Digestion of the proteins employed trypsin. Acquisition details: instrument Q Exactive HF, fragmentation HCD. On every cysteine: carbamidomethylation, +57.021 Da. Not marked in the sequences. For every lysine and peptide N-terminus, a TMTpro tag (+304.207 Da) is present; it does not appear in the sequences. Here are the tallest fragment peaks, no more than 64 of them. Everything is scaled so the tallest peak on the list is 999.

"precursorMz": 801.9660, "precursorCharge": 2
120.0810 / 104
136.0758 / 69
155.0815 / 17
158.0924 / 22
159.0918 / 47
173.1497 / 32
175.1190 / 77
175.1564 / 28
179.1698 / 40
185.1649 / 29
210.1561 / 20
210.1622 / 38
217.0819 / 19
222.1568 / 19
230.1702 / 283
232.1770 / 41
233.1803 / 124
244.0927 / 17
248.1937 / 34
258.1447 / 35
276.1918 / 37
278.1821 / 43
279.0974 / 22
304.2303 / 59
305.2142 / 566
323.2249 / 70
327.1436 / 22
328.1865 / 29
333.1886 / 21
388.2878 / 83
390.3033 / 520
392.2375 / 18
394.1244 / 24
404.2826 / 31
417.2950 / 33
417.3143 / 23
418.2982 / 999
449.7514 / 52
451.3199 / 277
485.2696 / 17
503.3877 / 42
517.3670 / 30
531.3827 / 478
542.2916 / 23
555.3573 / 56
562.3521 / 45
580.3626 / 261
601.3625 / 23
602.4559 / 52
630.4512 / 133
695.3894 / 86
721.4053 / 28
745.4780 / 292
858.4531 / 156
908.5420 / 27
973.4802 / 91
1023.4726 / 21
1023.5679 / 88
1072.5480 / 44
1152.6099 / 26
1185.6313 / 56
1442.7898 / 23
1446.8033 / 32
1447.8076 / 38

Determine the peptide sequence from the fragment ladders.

With m/z 801.9660 and charge 2+, the precursor has a neutral mass of 1601.917 Da.

The y ions, taken from the C-terminus, build up from water plus a proton (19.018):
y1 451.3199: +432.3021 = K(+304.21)
y2 580.3626: +129.0427 = E
y3 695.3894: +115.0268 = D
y4 858.4531: +163.0637 = Y
y5 973.4802: +115.0271 = D
y6 1072.5480: +99.0678 = V
y7 1185.6313: +113.0833 = L/I
How far from the last y ion to MH+? 417.29 = L/I with the terminal +304.21

The b-ion series, read from the N-terminus, with a start of 1.007 (one proton):
b1 418.2982: +417.2909 = L/I with the terminal +304.21
b2 531.3827: +113.0845 = L/I
b3 630.4512: +99.0685 = V
b4 745.4780: +115.0268 = D
b5 908.5420: +163.0640 = Y
b6 1023.5679: +115.0259 = D
b7 1152.6099: +129.0420 = E
Gap between the last b ion and the whole peptide (MH+, less water): 432.30 = K(+304.21)

The peptide matched here is ILVDYDEK; its mass is calculated as 1601.916 Da. The masses do not tell L from I, so that choice is not read from the ladders.

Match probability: 0.99
Peak labels: 418.2982 (b1), 305.2142 (cleaved tag), 390.3033 (a1), 531.3827 (b2), 745.4780 (b4), 451.3199 (y1), 580.3626 (y2), 858.4531 (y4), 630.4512 (b3), 973.4802 (y5), 1023.5679 (b6), 695.3894 (y3), 136.0758 (immonium Y), 1185.6313 (y7), 602.4559 (a3), 562.3521 (y2-H2O), 1072.5480 (y6), 503.3877 (a2), 328.1865 (internal LVD), 908.5420 (b5), 1152.6099 (b7), 394.1244 (internal DYD), 279.0974 (internal DY)